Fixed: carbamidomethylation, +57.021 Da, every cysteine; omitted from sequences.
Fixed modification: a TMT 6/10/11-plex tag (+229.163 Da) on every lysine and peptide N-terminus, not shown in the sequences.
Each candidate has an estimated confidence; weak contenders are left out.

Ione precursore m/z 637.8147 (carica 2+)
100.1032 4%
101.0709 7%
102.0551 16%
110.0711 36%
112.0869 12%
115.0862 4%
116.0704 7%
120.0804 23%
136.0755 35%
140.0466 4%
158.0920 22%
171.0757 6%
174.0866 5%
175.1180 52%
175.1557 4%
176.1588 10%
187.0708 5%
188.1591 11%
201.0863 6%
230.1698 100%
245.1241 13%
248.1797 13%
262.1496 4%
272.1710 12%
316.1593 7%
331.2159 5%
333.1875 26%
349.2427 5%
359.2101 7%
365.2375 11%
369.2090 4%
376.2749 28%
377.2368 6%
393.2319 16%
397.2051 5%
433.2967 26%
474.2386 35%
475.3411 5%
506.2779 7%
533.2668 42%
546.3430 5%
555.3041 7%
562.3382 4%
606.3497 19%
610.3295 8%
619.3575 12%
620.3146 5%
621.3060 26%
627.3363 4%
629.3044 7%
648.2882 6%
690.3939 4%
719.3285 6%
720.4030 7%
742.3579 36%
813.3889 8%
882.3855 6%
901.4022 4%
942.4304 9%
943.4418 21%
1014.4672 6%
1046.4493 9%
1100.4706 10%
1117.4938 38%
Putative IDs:
- YYADAEASR | 0.99
Precursor error: +0.5 ppm | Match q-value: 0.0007 | Neutral mass: 1273.615 Da
Identified fragments: 175.1180 y_1, 262.1496 y_2, 333.1875 y_3, 533.2668 y_5, 648.2882 y_6, 719.3285 y_7, 882.3855 y_8, 393.2319 b_1, 627.3363 b_3, 742.3579 b_4, 813.3889 b_5, 942.4304 b_6, 158.0920 y_1-NH3, 245.1241 y_2-NH3, 316.1593 y_3-NH3, 365.2375 a_1, 629.3044 precursor-NH3 2+, 102.0551 imm. E, 112.0869 imm. R-NH3, 136.0755 imm. Y, 230.1698 tag ion

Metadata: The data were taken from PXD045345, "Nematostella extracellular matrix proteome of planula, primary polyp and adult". This one is from Nematostella vectensis. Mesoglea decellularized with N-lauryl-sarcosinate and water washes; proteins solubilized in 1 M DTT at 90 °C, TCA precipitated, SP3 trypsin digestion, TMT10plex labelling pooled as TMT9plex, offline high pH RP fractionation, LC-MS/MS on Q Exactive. Conditions of this sample: material: decellularized mesoglea (extracellular matrix). Digestion was done with trypsin. Instrument | Q Exactive.